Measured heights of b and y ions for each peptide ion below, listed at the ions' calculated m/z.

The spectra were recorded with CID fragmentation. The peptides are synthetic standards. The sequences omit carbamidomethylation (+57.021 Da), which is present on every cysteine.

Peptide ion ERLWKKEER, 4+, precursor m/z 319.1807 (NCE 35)
175.119 50 y1
281.153 50 y4++
286.151 25 b2
292.496 50 y6+++
304.162 100 y2
330.191 25 y7+++
345.201 50 y5++
367.201 50 b8+++
382.224 50 y8+++
399.235 25 b3
421.256 25 b6++
438.240 50 y6++

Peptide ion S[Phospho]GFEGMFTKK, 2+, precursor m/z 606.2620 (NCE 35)
225.027 1 b2
275.208 9 y2
356.197 1 y6++
372.096 20 b3
376.255 8 y3
420.718 10 y7++
494.252 32 y8++
501.138 5 b4
523.324 100 y4
533.209 4 b9++
654.364 6 y5
689.200 2 b6
711.386 55 y6
836.268 3 b7
840.428 52 y7
937.316 5 b8
1065.411 7 b9

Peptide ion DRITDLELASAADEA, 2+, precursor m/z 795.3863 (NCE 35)
334.124 6 y3
385.219 2 b3
405.162 6 y4
476.199 12 y5
478.756 1 b8++
486.267 4 b4
514.275 3 b9++
557.791 3 b10++
563.231 35 y6
593.309 5 b11++
601.294 7 b5
628.828 10 b12++
634.268 23 y7
686.341 15 b13++
714.378 22 b6
737.873 3 y14++
747.352 26 y8
750.862 54 b14++
843.421 39 b7
876.395 12 y9
956.505 51 b8
989.479 4 y10
1027.542 100 b9
1104.505 3 y11
1114.574 34 b10
1185.611 32 b11
1205.553 2 y12
1256.648 29 b12
1318.637 1 y13
1371.675 12 b13

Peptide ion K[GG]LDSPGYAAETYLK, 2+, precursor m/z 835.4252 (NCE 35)
260.197 2 y2
356.229 16 b2
423.260 3 y3
471.256 21 b3
524.308 15 y4
558.288 31 b4
600.301 1 y11++
624.299 2 b11++
653.350 9 y5
655.341 4 b5
705.830 2 b12++
712.362 4 b6
724.388 13 y6
762.372 3 b13++
795.425 24 y7
875.426 12 b7
946.463 8 b8
958.488 5 y8
1015.509 9 y9
1017.500 8 b9
1112.562 100 y10
1146.543 11 b10
1199.594 51 y11
1247.590 5 b11
1314.621 59 y12
1410.654 7 b12
1427.705 6 y13
1523.738 6 b13

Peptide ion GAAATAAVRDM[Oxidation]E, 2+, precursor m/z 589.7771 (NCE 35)
200.103 4 b3
271.140 9 b4
295.096 6 y2
372.188 15 b5
410.123 26 y3
442.733 2 b10++
443.225 26 b6
454.711 2 y8++
490.229 6 y9++
514.262 34 b7
516.251 30 b11++
525.748 9 y10++
566.224 90 y4
613.330 41 b8
665.292 84 y5
736.329 100 y6
769.432 52 b9
807.367 57 y7
884.458 15 b10
908.414 41 y8
979.451 7 y9
1031.494 6 b11
1050.488 1 y10

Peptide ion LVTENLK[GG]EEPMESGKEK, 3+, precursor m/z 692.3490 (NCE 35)
213.160 4 b2
314.207 2 b3
443.250 3 b4
453.223 12 y8++
461.272 1 y4
517.745 2 y9++
548.304 3 y5
557.293 2 b5
582.266 4 y10++
585.804 4 b9++
634.330 5 b10++
670.377 7 b6
677.346 6 y6
703.335 5 y11++
759.877 4 y12++
764.372 1 b12++
808.387 5 y7
816.898 17 y13++
881.420 14 y14++
905.440 10 y8
912.515 2 b7
931.944 100 y15++
964.967 2 b16++
981.478 8 y16++
1034.482 1 y9
1041.557 2 b8
1163.525 1 y10
1170.600 3 b9

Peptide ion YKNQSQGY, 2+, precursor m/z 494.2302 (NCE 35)
182.081 20 y1
239.103 4 y2
292.166 12 b2
311.153 2 b5++
403.693 100 b7++
406.208 1 b3
412.698 51 y7++
454.193 4 y4
534.267 3 b4
621.299 7 b5
696.295 7 y6
749.358 4 b6
806.379 24 b7
824.390 2 y7

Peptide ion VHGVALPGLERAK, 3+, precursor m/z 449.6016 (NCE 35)
237.135 20 b2
294.156 1 b3
374.251 1 y3
385.730 39 y7++
393.224 1 b4
442.272 2 y8++
464.262 3 b5
477.790 5 y9++
503.294 4 y4
527.324 3 y10++
555.835 100 y11++
577.346 16 b6
600.846 2 b12++
616.378 2 y5
624.365 4 y12++
673.399 5 y6
674.398 2 b7
731.420 2 b8
770.452 10 y7

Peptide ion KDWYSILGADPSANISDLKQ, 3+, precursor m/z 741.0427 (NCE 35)
244.129 4 b2
275.171 14 y2
388.255 9 y3
409.224 1 y7++
430.208 2 b3
444.743 1 y8++
453.740 2 b7++
482.250 5 b8++
503.282 12 y4
517.769 5 b9++
536.785 46 y10++
575.282 22 b10++
590.314 42 y5
593.272 9 b4
594.299 19 y11++
623.809 3 b11++
629.817 2 y12++
658.328 22 y13++
667.325 10 b12++
680.304 6 b5
702.843 4 b13++
703.398 17 y6
714.870 11 y14++
759.865 10 b14++
771.412 2 y15++
793.388 22 b6
814.928 3 y16++
816.407 49 b15++
817.441 26 y7
859.923 11 b16++
888.479 8 y8
896.460 2 y17++
906.472 31 b7
917.436 16 b17++
963.493 7 b8
973.978 74 b18++
975.511 32 y9
989.499 7 y18++
1034.531 15 b9
1038.026 100 b19++
1047.013 4 y19++
1072.563 32 y10
1149.557 34 b10
1187.590 11 y11
1258.627 1 y12
1315.649 2 y13
1333.642 1 b12
1404.679 1 b13

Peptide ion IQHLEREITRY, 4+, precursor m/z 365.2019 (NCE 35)
379.209 11 b3
389.222 19 b6++
406.219 37 y9+++
419.233 15 y6++
439.230 11 y3
448.905 100 y10+++
483.754 44 y7++
540.296 33 y8++

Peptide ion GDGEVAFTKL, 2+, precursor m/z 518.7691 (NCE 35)
173.056 8 b2
230.077 13 b3
260.197 17 y2
339.713 1 y6++
359.120 16 b4
361.245 25 y3
404.234 8 y7++
432.745 8 y8++
453.222 100 b9++
458.188 42 b5
490.258 14 y9++
508.313 32 y4
529.225 31 b6
579.350 62 y5
676.294 29 b7
678.419 41 y6
777.341 27 b8
807.461 5 y7
864.483 11 y8
905.436 61 b9